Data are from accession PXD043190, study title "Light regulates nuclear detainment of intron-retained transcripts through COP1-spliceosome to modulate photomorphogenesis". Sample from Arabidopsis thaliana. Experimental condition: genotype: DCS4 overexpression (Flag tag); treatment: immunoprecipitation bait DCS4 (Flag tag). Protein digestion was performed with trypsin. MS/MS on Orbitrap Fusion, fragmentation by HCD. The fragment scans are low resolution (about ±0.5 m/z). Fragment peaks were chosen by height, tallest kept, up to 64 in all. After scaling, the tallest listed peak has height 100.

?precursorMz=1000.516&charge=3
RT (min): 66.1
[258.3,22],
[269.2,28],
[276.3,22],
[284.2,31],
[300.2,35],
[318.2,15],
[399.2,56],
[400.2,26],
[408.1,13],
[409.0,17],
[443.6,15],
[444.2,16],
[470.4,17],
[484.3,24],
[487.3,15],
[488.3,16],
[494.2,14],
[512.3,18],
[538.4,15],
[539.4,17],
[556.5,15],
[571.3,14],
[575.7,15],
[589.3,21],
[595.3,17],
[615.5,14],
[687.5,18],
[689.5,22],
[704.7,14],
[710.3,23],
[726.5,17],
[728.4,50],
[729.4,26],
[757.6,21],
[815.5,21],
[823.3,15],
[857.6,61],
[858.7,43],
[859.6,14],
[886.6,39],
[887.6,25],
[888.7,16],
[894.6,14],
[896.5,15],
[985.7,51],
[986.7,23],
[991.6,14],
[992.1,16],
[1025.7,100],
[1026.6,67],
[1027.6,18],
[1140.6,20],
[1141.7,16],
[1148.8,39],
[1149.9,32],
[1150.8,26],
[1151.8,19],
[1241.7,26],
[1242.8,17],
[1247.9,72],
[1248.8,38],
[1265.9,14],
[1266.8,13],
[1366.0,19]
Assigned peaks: y10 (1025.7) | b12 (1247.9) | y10 isotope (1026.6) | y8 (857.6) | b10 (985.7) | y8 isotope (858.7) | b11 (1148.8) | b9 (886.6) | b12 isotope (1248.8) | b11 isotope (1149.9) | y2 (269.2) | y12 (1241.7) | b9 isotope (887.6) | b10 isotope (986.7) | y6 (689.5) | y11 (1140.6) | b7 (687.5) | y14-H2O^2+ (726.5) | y12 isotope (1242.8) | y11 isotope (1141.7) | b6-H2O (556.5) | y4 (487.3)
Proposed sequence: KGSITSIQAVYVPADDLTDPAPATTFAHL
Est. probability: 99%
Also possible: none close
Mods: none
Formula: C135H211N33O44
Theoretical neutral mass: 2998.5288 Da
Source protein: ATP synthase subunit beta, chloroplastic (atpB, P19366)
Protein positions: 318-346
Protein's organism: Arabidopsis thaliana
Observed mass: 2998.526 Da
Cleavage: one end was not made by the enzyme